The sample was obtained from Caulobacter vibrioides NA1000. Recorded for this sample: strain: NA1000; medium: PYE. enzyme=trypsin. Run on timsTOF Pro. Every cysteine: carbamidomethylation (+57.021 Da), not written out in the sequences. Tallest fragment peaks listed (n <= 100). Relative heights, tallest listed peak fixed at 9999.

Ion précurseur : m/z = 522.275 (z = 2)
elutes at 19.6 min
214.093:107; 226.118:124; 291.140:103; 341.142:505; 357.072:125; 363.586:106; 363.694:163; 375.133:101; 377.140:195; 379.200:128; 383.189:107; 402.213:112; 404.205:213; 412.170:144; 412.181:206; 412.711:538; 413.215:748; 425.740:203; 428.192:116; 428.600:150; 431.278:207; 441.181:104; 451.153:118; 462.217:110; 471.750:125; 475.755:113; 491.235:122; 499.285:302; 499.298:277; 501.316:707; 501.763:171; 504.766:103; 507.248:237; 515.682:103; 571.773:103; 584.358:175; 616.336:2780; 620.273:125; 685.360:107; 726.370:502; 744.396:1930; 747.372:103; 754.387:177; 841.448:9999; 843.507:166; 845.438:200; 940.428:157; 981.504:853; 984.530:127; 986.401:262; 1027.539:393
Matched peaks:
| m/z | ion |
|---|---|
| 226.118 | internal-PQ |
| 341.142 | internal-PQD |
| 363.694 | y7-H2O^2 |
| 412.181 | internal-PQDA |
| 412.711 | y8-NH3^2 |
| 471.750 | y9^2 |
| 501.316 | y5 |
| 616.336 | y6 |
| 744.396 | y7 |
| 841.448 | y8 |
Proposed peptide: TTPQDAIAAR
Assignment confidence: confident, 99%
Close rivals: none
Monoisotopic mass: 1042.5407 Da; Bond coverage: 5 of 9; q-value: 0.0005; Precursor neutral mass: 1042.535 Da; Order not shown by the fragments: A6-R10